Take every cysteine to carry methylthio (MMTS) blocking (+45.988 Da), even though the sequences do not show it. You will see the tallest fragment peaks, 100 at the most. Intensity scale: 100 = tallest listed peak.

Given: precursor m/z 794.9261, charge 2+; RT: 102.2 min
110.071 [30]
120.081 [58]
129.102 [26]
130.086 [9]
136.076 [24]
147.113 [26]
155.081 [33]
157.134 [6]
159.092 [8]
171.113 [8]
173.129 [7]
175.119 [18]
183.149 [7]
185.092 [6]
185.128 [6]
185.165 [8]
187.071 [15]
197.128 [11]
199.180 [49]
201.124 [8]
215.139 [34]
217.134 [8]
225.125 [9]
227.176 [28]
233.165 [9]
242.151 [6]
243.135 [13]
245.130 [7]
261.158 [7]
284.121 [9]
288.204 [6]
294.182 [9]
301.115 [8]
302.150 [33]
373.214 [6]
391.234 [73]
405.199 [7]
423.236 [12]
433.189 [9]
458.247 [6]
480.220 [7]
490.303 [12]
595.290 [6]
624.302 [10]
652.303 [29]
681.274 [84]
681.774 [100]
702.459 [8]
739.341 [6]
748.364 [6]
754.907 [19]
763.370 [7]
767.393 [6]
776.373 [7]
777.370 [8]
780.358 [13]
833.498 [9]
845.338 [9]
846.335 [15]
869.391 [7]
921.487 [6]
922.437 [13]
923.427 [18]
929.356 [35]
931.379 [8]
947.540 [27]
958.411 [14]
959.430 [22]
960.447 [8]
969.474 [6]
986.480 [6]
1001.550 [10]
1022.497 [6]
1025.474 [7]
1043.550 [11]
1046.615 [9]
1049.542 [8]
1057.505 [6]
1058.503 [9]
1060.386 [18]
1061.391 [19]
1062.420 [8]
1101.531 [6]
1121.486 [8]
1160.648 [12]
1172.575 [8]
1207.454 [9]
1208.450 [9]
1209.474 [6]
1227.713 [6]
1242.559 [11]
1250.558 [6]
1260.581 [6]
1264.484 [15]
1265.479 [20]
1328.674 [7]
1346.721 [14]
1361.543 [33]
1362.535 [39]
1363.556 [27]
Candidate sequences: {"ELGENVNMVLVPFK": "99%"}
Modifications: none
Monoisotopic mass: 1587.8331 Da
Mass error: +2.9 ppm
Matched intensity: 25%
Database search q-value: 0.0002
Protein: CMP-N-acetylneuraminate-beta-galactosamide-alpha-2,3-sialyltransferase 1 (St3gal1, Q6H8N0)
Position in protein: 197-210
Organism: Rattus norvegicus
Order not fixed by the main ion series: E1-L2, G3-E4, V9-L10
Assigned peaks:
120.081,immonium F
129.102,y1-H2O
130.086,y1-NH3
147.113,y1
215.139,a2
225.125,b2-H2O
243.135,b2
294.182,y2
301.115,internal GEN
391.234,y3
458.247,internal NMVL
490.303,y4
624.302,b6-H2O
702.459,y6
833.498,y7
869.391,b8-H2O
947.540,y8
1046.615,y9
1160.648,y10
1346.721,y12

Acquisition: Sample species: Rattus norvegicus. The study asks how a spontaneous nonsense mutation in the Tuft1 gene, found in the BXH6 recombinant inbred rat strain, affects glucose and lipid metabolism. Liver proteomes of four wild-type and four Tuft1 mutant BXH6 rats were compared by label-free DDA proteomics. Experimental condition: strain: BXH6 recombinant inbred; material: liver; genotype: Tuft1 nonsense mutant. Proteolysis: trypsin. The peptide ions were fragmented by HCD; the mass spectrometer was Orbitrap Exploris 480.